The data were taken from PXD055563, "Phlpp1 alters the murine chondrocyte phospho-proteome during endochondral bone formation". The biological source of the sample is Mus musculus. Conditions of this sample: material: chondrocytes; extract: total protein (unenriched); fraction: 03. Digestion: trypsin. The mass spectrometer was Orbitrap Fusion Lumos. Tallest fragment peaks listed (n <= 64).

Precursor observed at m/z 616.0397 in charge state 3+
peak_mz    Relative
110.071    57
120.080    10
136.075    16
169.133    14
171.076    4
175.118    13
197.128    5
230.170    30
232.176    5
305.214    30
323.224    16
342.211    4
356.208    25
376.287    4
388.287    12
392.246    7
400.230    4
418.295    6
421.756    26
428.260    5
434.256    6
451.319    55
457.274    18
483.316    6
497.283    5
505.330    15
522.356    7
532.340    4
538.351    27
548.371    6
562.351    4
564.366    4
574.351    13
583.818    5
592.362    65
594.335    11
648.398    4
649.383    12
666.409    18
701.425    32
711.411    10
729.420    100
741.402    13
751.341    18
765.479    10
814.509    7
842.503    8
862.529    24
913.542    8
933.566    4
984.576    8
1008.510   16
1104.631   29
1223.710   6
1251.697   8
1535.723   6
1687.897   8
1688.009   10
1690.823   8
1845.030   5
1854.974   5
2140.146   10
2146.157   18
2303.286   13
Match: [+304.2071]-SLSHLAAPVQSK[+304.2071] (99%)
Modified residues: a TMTpro tag on the N-terminus and a TMTpro tag on K12; Explained intensity: 63%; Order not shown by the fragments: none
Assigned peaks: [(729.420, "b4+"), (592.362, "b3+"), (110.071, "imm(H)"), (451.319, "y1+"), (701.425, "a4+"), (305.214, "intact tag"), (538.351, "y2+"), (421.756, "b5++"), (356.208, "b4-H2O++"), (862.529, "y5+"), (457.274, "b6++"), (666.409, "y3+"), (505.330, "b2+"), (169.133, "PV-CO internal"), (574.351, "b3-H2O+"), (649.383, "y3-NH3+"), (765.479, "y4+"), (711.411, "b4-H2O+"), (984.576, "b7+"), (842.503, "b5+"), (913.542, "b6+"), (814.509, "a5+"), (392.246, "b1+"), (197.128, "PV internal"), (933.566, "y6+"), (564.366, "a3+"), (648.398, "y3-H2O+")]